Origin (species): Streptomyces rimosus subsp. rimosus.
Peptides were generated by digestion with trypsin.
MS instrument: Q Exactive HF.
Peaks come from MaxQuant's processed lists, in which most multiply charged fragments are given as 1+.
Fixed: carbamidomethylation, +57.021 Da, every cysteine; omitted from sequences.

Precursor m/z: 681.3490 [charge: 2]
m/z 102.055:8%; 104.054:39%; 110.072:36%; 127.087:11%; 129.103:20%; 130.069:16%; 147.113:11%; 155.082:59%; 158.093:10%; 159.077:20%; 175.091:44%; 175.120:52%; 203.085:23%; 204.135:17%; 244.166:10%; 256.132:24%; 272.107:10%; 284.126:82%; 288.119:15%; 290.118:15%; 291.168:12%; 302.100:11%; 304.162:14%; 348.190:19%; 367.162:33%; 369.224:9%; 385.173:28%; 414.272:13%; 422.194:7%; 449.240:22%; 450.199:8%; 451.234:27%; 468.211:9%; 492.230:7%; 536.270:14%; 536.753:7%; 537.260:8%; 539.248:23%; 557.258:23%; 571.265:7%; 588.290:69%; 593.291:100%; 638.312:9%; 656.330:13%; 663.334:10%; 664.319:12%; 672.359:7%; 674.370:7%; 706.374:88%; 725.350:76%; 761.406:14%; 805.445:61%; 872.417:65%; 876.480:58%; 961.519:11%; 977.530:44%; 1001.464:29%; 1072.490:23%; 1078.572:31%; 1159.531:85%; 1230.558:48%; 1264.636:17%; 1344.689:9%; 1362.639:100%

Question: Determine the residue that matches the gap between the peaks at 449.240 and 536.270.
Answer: The difference is 87.030, which corresponds to serine (S), residue mass 87.032.

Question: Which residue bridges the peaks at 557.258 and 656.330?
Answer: Taking the difference yields 99.072, in agreement with valine (V), residue mass 99.068.

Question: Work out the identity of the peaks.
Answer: y_1 at 147.11 | y_2 at 204.14 | y_3 at 291.17 | y_4 at 348.19 | y_5 at 449.24 | y_6 at 536.27 | y_7 at 593.29 | y_8 at 706.37 | y_9 at 805.45 | y_10 at 876.48 | y_11 at 977.53 | y_12 at 1078.57 | y_14 at 1264.64 | b_2 at 155.08 | b_3 at 284.13 | b_4 at 385.17 | b_6 at 557.26 | b_7 at 656.33 | y_1-H2O at 129.10 | b_4-H2O at 367.16 | b_5-H2O at 468.21 | b_6-H2O at 539.25 | b_7-H2O at 638.31 | a_2 at 127.09 | a_3 at 256.13 | internal-TG at 159.08 | internal-GET at 288.12 | immonium E at 102.06

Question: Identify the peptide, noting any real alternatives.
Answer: PGETTAVIGSTGSGK
Posterior probability: 99%

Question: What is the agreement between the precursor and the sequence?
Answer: The calculated m/z is 681.3490, so the error is 0.0 ppm.

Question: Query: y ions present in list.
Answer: y1, y2, y3, y4, y5, y6, y7, y8, y9, y10, y11, y12 and y14.

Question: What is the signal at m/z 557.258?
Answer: The ion b_6 gives the peak at m/z 557.258; it corresponds to the first 6 residues (PGETTA), charge 1+.